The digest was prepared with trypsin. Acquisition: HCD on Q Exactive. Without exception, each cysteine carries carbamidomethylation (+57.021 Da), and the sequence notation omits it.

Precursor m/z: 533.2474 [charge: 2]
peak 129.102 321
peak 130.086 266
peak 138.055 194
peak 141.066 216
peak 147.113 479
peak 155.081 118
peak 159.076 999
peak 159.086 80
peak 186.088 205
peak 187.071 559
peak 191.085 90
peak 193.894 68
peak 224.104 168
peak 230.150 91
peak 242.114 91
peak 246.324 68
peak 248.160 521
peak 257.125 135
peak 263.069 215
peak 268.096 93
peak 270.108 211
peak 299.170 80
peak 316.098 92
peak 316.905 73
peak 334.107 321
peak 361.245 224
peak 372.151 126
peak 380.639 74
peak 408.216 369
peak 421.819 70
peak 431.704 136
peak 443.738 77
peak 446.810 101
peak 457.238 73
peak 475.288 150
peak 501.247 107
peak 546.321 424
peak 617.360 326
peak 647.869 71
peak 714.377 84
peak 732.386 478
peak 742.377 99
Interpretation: DAM(ox)DAANLTK - 0.99
PTMs: oxidation on M3
Calculated monoisotopic mass: 1064.4808 Da
Precursor error: -0.5 ppm
Explained intensity: 75%
Bonds covered: 8 of 9
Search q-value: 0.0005
Residues whose order the peaks leave open: D1-A2
Identified fragments:
* 129.102 = y1-H2O
* 130.086 = y1-NH3
* 147.113 = y1
* 159.076 = a2
* 186.088 = int. AN
* 187.071 = b2
* 230.150 = y2-H2O
* 248.160 = y2
* 257.125 = int. AAN
* 263.069 = int. M(ox)D
* 270.108 = b3-CH4SO
* 299.170 = int. ANL
* 316.098 = b3-H2O
* 334.107 = b3
* 361.245 = y3
* 372.151 = int. DAAN
* 431.704 = y8-NH3²⁺
* 475.288 = y4
* 501.247 = parent-CH4SO²⁺
* 546.321 = y5
* 617.360 = y6
* 714.377 = y7-H2O
* 732.386 = y7